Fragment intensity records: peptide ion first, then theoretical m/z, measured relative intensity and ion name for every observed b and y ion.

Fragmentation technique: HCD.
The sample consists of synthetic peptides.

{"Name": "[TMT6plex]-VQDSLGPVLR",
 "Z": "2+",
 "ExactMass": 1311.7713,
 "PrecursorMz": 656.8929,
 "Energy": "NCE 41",
 "peak_mz": [175.119,271.176,288.203,329.239,387.271,457.297,484.324,541.346,572.324,654.430,659.356,741.462,772.440,829.462,856.489,926.514,984.547,1025.583],
 "ab": [90.0,29.0,10.0,39.0,2.0,20.0,12.0,19.0,68.0,11.0,58.0,100.0,25.0,95.0,13.0,7.0,24.0,9.0],
 "assignment": ["y1","y5^2","y2","b1","y3","b2","y4","y5","b3","y6","b4","y7","b5","b6","y8","b7","y9","b8"]}

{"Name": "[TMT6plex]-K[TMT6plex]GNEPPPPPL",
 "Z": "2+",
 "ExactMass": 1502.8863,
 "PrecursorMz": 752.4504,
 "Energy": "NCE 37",
 "peak_mz": [229.155,326.207,423.260,492.798,520.313,541.324,587.428,589.850,617.366,758.492,887.535,984.588,1081.641],
 "ab": [10.0,21.0,13.0,100.0,5.0,30.0,4.0,4.0,1.0,6.0,8.0,6.0,1.0],
 "assignment": ["y2","y3","y4","b5^2","y5","b6^2","b1","b7^2","y6","b3","b4","b5","b6"]}

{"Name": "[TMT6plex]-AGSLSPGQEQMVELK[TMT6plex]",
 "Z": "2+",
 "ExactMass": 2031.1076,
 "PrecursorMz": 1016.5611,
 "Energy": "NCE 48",
 "peak_mz": [301.207,358.229,376.276,445.261,489.360,558.345,618.402,645.377,717.471,799.451,848.511,927.510,1056.552,1184.611],
 "ab": [35.0,47.0,30.0,100.0,13.0,32.0,8.0,29.0,3.0,3.0,1.0,3.0,3.0,1.0],
 "assignment": ["b1","b2","y1","b3","y2","b4","y3","b5","y4","b7","y5","b8","b9","b10"]}

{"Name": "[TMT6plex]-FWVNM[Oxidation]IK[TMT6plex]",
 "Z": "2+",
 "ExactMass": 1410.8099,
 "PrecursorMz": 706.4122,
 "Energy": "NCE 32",
 "peak_mz": [376.276,377.239,489.360,518.297,563.318,636.395,662.386,750.438,776.429,849.507,923.465,1035.586,1036.549],
 "ab": [72.0,100.0,28.0,2.0,70.0,9.0,63.0,36.0,30.0,23.0,14.0,33.0,22.0],
 "assignment": ["y1","b1","y2","y6^2","b2","y3","b3","y4","b4","y5","b5","y6","b6"]}

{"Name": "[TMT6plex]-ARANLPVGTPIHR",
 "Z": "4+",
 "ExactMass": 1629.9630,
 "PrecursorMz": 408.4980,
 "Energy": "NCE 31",
 "peak_mz": [156.593,175.119,261.661,312.178,321.698,378.240,425.262,426.766,476.301,504.811,522.315,555.335,623.362,642.388,680.384,755.473,779.452,1008.615],
 "ab": [2.0,25.0,38.0,44.0,15.0,86.0,34.0,33.0,41.0,100.0,73.0,24.0,2.0,1.0,8.0,7.0,1.0,3.0],
 "assignment": ["y2^2","y1","y4^2","y2","b4^2","b5^2","y3","b6^2","b7^2","b8^2","y4","b9^2","y5","b4","y6","b5","y7","b8"]}

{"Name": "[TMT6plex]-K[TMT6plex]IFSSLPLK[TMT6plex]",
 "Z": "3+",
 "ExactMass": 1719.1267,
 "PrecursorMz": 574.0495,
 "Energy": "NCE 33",
 "peak_mz": [293.710,294.218,350.252,350.760,376.276,424.294,467.810,489.360,510.818,511.326,567.360,567.868,586.413,587.428,616.394,672.936,699.497,700.512,786.529,873.561,1020.629,1021.645,1133.713,1134.729],
 "ab": [25.0,10.0,2.0,13.0,19.0,20.0,17.0,11.0,5.0,55.0,8.0,99.0,100.0,25.0,3.0,6.0,5.0,3.0,7.0,9.0,5.0,7.0,2.0,9.0],
 "assignment": ["y3^2","b1^2","y4^2","b2^2","y1","b3^2","b4^2","y2","y7^2","b5^2","y8^2","b6^2","y3","b1","b7^2","b8^2","y4","b2","y5","y6","y7","b5","y8","b6"]}